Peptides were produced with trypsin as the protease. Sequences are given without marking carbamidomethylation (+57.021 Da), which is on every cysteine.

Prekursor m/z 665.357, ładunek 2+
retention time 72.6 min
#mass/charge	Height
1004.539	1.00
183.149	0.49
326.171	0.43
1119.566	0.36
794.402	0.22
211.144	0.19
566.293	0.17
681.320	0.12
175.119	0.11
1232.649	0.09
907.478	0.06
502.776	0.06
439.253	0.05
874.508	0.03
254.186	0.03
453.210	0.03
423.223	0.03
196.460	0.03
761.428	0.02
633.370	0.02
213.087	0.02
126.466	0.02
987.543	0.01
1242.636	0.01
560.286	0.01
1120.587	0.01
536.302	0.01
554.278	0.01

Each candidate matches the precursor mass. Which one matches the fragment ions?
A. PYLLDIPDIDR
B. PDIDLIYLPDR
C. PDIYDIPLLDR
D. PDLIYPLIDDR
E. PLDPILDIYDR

Answer: E (PLDPILDIYDR).

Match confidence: 0.99
Annotated peaks:
m/z 175.119: y1
m/z 183.149: a2
m/z 211.144: b2
m/z 213.087: int. DP
m/z 326.171: b3
m/z 423.223: b4
m/z 439.253: int. LDPI
m/z 453.210: y3
m/z 502.776: y8++
m/z 536.302: b5
m/z 560.286: y9++
m/z 566.293: y4
m/z 681.320: y5
m/z 794.402: y6
m/z 907.478: y7
m/z 1004.539: y8
m/z 1119.566: y9
m/z 1232.649: y10